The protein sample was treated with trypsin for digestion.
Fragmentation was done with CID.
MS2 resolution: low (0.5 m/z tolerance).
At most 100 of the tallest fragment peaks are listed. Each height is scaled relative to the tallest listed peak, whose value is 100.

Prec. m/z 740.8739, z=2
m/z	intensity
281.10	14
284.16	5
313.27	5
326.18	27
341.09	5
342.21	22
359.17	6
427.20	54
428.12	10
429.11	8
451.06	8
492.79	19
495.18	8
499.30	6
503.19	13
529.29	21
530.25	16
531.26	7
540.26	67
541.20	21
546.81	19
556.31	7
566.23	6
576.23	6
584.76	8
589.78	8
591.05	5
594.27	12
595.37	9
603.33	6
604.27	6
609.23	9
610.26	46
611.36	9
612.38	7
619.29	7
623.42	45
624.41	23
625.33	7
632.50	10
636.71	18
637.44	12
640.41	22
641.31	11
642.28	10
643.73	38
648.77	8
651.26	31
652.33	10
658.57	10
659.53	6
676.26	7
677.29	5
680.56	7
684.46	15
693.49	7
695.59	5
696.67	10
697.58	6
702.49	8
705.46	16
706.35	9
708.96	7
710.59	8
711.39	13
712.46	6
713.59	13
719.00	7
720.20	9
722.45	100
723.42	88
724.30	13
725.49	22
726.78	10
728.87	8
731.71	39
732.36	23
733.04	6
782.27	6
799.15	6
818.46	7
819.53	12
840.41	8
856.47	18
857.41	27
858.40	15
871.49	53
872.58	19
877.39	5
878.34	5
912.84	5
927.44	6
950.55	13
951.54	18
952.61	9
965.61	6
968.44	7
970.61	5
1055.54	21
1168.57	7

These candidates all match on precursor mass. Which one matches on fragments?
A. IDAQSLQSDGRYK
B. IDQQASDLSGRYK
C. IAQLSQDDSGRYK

Answer: C
Count of matched b and y ions: 5 for A, 6 for B and 12 for C.

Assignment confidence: secure
Identified fragments: 610.26 -> y(5), 725.49 -> y(6), 840.41 -> y(7), 968.44 -> y(8), 1055.54 -> y(9), 1168.57 -> y(10), 684.46 -> y(12) 2+, 313.27 -> b(3), 871.49 -> b(8), 623.42 -> b(6)-H2O, 731.71 -> precursor-H2O 2+, 611.36 -> y(5) isotope, 872.58 -> b(8) isotope